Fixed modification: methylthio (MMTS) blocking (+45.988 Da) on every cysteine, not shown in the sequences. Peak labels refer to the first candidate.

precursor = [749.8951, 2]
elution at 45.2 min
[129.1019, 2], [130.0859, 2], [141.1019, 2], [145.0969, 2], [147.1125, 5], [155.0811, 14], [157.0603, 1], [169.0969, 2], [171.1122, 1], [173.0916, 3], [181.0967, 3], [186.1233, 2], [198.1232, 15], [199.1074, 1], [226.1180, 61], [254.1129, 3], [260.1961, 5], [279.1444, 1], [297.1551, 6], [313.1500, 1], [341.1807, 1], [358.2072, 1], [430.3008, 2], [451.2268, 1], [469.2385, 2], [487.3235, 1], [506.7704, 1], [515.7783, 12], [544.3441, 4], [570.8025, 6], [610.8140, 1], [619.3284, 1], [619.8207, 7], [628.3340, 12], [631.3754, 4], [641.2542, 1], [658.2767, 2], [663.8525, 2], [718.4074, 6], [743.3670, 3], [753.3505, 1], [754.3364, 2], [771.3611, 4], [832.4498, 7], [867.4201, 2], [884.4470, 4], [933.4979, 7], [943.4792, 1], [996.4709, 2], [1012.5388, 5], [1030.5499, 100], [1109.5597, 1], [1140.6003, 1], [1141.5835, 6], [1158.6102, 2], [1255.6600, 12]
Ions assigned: y11 at 1030.5499, b3-H2O at 226.1180, b2-H2O at 155.0811, y13++ at 628.3340, y13 at 1255.6600, y11++ at 515.7783, y9 at 832.4498, y13-NH3++ at 619.8207, y10 at 933.4979, y12-NH3 at 1141.5835, y12-H2O++ at 570.8025, y8 at 718.4074, internal-APQ at 297.1551, y11-H2O at 1012.5388, y2 at 260.1961, y1 at 147.1125, y7 at 631.3754, y6 at 544.3441, internal-PT-H2O at 181.0967, b2 at 173.0916, y12 at 1158.6102, internal-AP at 169.0969, y14++ at 663.8525, y1-H2O at 129.1019, internal-AP-CO at 141.1019, y1-NH3 at 130.0859, b5 at 469.2385, y4 at 430.3008, a2 at 145.0969, internal-PTN at 313.1500, y5 at 487.3235, y13-H2O++ at 619.3284, b5-H2O at 451.2268, internal-PT at 199.1074, internal-GI at 171.1122, y12-H2O at 1140.6003, b4 at 341.1807, y11-H2O++ at 506.7704
Match: ATAPQPTNSSGGGILK - 99%
Formula: C63H107N19O23; Mass error: -2.0 ppm; Share of listed intensity explained: 87%; Bonds covered: 13 of 15; Taxon: Marchantia polymorpha; Neutral mass: 1497.776 Da

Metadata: The sample originates from Marchantia polymorpha. Cleaved with trypsin. Setup: Orbitrap Exploris 480, HCD.